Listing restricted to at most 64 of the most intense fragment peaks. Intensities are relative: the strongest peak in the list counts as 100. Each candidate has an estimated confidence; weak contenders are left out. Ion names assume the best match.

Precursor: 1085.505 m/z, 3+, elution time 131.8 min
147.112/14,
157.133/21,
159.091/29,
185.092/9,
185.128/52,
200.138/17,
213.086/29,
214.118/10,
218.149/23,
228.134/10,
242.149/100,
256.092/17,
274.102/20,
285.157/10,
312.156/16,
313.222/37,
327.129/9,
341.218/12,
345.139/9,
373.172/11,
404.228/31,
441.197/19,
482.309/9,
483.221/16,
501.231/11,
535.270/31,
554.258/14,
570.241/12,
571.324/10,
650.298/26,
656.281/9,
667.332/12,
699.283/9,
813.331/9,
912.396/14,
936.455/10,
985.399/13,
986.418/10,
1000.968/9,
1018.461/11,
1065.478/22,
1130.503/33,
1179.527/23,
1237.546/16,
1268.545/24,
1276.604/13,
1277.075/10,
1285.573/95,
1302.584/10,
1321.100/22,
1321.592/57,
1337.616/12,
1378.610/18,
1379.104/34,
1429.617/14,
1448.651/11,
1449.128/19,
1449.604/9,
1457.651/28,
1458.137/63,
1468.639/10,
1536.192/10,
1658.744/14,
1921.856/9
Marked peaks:
147.112: y1
218.149: y2
404.228: y3
535.270: y4
650.298: y5
985.399: y8
1268.545: y11
1658.744: y14
936.455: y16²⁺
1000.968: y17²⁺
1065.478: y18²⁺
1179.527: y20²⁺
1285.573: y22²⁺
1321.100: y23²⁺
1378.610: y24²⁺
1457.651: y26²⁺
185.128: b2
242.149: b3
341.218: b4
200.138: y2-H2O
1277.075: y22-NH3²⁺
1448.651: y26-H2O²⁺
1449.128: y26-NH3²⁺
667.332: b8-H2O
157.133: a2
313.222: a4
185.092: PS internal
213.086: PD internal
214.118: NV internal
228.134: AGV internal
256.092: GTD-H2O internal
274.102: GTD internal
285.157: AGVG internal
312.156: PDV internal
345.139: GTDA internal
373.172: VGTD internal
441.197: PDVE internal
570.241: PDVEE internal
699.283: PDVEEE internal
159.091: imm. W
1321.592: y23²⁺ M+1
1379.104: y24²⁺ M+1
Possible identities:
* IAGVGTDAPDVEEENVFSRPSVGYDDMWAK: 99%
Elemental formula: C142H212N36O50S; Calculated mass: 3253.4874 Da; Bond coverage: 18 of 29; Precursor neutral mass: 3253.493 Da; Termini: one end was not made by the enzyme

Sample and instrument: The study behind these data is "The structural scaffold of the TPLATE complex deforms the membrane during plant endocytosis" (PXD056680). Organism: Arabidopsis thaliana. The proteins underwent trypsin digestion.